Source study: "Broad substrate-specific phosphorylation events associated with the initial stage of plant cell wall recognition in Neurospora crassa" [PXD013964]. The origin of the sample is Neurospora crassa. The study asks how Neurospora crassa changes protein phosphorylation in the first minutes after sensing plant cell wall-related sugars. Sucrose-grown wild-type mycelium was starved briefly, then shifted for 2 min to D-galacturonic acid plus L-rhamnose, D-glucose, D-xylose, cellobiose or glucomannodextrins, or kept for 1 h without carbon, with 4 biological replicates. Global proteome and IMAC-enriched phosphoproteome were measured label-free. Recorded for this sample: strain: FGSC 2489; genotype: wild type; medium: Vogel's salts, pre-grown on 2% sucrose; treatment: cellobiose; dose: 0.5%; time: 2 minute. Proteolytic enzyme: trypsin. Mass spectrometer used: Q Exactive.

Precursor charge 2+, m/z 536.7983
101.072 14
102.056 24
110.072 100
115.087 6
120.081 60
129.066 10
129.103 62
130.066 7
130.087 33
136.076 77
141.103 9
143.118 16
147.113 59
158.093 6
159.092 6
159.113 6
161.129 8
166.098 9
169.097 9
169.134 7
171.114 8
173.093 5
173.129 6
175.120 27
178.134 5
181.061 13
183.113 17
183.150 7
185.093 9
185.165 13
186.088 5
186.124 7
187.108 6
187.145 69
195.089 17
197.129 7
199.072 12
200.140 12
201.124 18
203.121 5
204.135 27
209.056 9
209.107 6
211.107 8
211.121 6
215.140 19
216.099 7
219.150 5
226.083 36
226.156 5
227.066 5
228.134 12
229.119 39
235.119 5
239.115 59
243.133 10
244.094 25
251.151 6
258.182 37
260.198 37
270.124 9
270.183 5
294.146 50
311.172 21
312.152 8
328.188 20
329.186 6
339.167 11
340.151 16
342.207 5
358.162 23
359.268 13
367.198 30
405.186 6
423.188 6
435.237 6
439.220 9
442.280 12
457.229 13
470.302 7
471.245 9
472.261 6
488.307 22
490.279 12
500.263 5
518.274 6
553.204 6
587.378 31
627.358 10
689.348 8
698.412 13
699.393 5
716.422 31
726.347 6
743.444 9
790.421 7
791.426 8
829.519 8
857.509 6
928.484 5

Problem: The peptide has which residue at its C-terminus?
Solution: Lysine, symbol K.

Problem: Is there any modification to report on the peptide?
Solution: None to report.

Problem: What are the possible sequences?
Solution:
1) ENIEVEVIK [0.99]

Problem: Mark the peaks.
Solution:
129.103 → y1-H2O
147.113 → y1
260.198 → y2
226.083 → b2-H2O
130.087 → y1-NH3
587.378 → y5
716.422 → y6
244.094 → b2
102.056 → a1
358.162 → int EVE
488.307 → y4
328.188 → int VEV
340.151 → b3-NH3
457.229 → int EVEV
698.412 → y6-H2O
359.268 → y3
339.167 → b3-H2O
471.245 → int IEVE
829.519 → y7
216.099 → a2
470.302 → y4-H2O
329.186 → a3
227.066 → b2-NH3
699.393 → y6-NH3

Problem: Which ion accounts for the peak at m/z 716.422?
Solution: At m/z 716.422: y6, corresponding to the last 6 residues (EVEVIK), charge 1+.

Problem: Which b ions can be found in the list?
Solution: b2.

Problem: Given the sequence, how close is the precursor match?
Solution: From the calculated m/z, 536.7979, an error of +0.8 ppm follows.